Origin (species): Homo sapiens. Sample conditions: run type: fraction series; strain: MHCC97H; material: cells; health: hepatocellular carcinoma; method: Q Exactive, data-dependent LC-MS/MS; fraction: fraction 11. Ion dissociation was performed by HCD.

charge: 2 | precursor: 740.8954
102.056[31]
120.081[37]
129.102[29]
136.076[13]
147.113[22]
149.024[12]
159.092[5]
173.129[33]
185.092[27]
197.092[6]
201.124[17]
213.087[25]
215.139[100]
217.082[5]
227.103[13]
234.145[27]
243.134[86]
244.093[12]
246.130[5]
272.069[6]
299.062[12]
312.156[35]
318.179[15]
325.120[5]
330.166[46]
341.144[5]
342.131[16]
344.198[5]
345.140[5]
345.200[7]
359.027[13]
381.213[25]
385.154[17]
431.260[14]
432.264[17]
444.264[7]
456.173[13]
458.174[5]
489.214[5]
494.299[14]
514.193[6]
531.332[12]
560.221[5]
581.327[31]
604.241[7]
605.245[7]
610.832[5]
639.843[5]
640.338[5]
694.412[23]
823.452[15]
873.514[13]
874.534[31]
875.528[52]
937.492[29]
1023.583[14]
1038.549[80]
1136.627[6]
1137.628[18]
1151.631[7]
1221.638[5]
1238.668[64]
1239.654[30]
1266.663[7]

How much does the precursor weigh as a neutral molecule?
1479.776 Da; that is (m/z − 1.00728) times 2.

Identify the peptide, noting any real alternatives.
LESITNELSLFSK
Confidence in the match: 0.99

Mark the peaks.
102.056 imm(E), 120.081 imm(F), 129.102 y1-18, 147.113 y1, 173.129 int(SI-28), 201.124 int(SI), 215.139 a2, 217.082 int(ES), 234.145 y2, 243.134 b2, 244.093 int(NE), 312.156 b3-18, 330.166 b3, 345.140 int(TNE), 381.213 y3, 494.299 y4, 581.327 y5, 610.832 y11-18^2, 694.412 y6, 823.452 y7, 937.492 y8, 1038.549 y9, 1151.631 y10, 1221.638 y11-17, 1238.668 y11

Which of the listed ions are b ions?
b2 and b3.